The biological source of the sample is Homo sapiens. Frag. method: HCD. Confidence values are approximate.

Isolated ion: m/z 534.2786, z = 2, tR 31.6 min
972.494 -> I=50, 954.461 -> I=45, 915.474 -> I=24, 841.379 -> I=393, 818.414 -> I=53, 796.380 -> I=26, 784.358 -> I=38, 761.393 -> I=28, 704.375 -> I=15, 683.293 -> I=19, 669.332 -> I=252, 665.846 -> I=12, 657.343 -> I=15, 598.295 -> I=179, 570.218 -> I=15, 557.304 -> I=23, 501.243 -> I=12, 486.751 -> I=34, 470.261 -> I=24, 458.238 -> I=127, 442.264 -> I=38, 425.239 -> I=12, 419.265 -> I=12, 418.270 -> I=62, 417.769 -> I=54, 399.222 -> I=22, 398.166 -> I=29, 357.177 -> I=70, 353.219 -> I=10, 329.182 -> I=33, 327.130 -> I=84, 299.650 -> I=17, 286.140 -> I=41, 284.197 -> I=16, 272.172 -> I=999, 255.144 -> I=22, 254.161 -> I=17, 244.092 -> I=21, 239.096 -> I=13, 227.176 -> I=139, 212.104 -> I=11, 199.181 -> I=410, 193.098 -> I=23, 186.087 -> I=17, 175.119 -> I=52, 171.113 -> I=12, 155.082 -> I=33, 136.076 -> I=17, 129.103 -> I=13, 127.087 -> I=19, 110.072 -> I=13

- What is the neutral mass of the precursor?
  Applying (m/z − 1.00728) × 2 yields 1066.543 Da.

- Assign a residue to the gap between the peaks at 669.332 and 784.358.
  Delta = 115.026; match: aspartate (D) (residue mass 115.027).

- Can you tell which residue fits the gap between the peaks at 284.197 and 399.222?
  The gap comes to 115.025. The residue that fits is aspartate (D), residue mass 115.027.

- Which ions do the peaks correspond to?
  175.119 -> y1; 272.172 -> y2; 501.243 -> y4; 598.295 -> y5; 299.650 -> y5++; 669.332 -> y6; 784.358 -> y7; 841.379 -> y8; 954.461 -> y9; 227.176 -> b2; 284.197 -> b3; 399.222 -> b4; 470.261 -> b5; 796.380 -> b8; 254.161 -> y2-H2O; 255.144 -> y2-NH3; 199.181 -> a2; 442.264 -> a5; 171.113 -> internal LG; 212.104 -> internal PN; 244.092 -> internal GDA; 286.140 -> internal LGD; 327.130 -> internal PND; 357.177 -> internal LGDA; 398.166 -> internal DAPN

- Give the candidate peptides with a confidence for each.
  LLGDAPNDPR
Match confidence: 0.99

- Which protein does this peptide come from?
  Cleavage stimulation factor subunit 2 (CSTF2, P33240), residues 321 to 330; number of other genes with the same peptide: 1.

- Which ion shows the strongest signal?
  m/z: 272.172 | Ion: y2 | Description: the last 2 residues (PR), charge 1+